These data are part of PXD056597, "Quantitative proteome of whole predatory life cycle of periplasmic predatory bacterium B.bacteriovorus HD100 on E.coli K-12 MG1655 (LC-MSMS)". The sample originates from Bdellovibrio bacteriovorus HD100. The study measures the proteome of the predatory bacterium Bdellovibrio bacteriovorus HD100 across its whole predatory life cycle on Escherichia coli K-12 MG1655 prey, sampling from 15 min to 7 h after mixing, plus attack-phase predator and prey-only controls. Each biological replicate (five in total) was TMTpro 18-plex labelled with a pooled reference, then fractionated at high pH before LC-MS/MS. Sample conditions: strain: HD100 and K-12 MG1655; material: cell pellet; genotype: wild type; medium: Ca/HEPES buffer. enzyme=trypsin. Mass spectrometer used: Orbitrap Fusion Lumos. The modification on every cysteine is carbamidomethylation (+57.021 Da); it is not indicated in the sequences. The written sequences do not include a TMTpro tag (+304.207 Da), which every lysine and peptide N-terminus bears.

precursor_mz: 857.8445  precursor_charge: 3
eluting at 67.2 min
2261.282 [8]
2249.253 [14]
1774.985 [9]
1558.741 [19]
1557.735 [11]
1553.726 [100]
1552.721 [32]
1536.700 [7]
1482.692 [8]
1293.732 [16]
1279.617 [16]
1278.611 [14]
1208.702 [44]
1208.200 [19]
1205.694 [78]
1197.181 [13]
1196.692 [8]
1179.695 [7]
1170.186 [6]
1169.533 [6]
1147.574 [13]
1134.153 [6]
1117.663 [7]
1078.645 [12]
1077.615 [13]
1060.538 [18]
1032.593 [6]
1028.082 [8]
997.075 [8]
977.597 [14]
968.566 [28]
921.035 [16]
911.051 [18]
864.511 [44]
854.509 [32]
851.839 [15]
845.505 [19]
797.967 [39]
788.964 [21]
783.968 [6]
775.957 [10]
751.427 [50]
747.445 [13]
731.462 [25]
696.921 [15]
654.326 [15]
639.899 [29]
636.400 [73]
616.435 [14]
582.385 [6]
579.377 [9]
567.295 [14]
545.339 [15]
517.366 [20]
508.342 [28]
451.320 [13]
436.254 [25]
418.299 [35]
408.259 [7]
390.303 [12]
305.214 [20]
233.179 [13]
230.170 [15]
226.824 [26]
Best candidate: IVVDKDNTTIIDGAGK
Reliability: near certain, 99%
Other contenders: none
Elemental formula: C95[13C]21H198N22[15N]6O35 | Precursor mass error: +0.6 ppm | Backbone bonds with an ion: 15 of 15 | Protein match: Chaperonin GroEL (groEL, Q6MRI1) | Protein positions: 322-337
Fragment assignments: tag ion = 305.214 | a1+ = 390.303 | b1+ = 418.299 | y1+ = 451.320 | y2+ = 508.342 | b2+ = 517.366 | y3+ = 579.377 | b5++ = 582.385 | b3+ = 616.435 | y4+ = 636.400 | b6++ = 639.899 | b7++ = 696.921 | b4+ = 731.462 | b8++ = 747.445 | y5+ = 751.427 | b9-H2O++ = 788.964 | b9++ = 797.967 | b10-H2O++ = 845.505 | prec-H2O+++ = 851.839 | b10++ = 854.509 | y6+ = 864.511 | b11++ = 911.051 | y12++ = 921.035 | b12++ = 968.566 | y7+ = 977.597 | b13++ = 997.075 | y14++ = 1028.082 | b14++ = 1032.593 | y15++ = 1077.615 | y8+ = 1078.645 | y9+ = 1179.695 | y10+ = 1293.732
Probable co-eluting peptide: MMSPMSAEATVVR (2+, m/z 857.44): y5+ = 545.339 | b2+ = 567.295 | b3+ = 654.326 | y10+ = 1060.538 | y11+ = 1147.574 | b8+ = 1169.533 | y12+ = 1278.611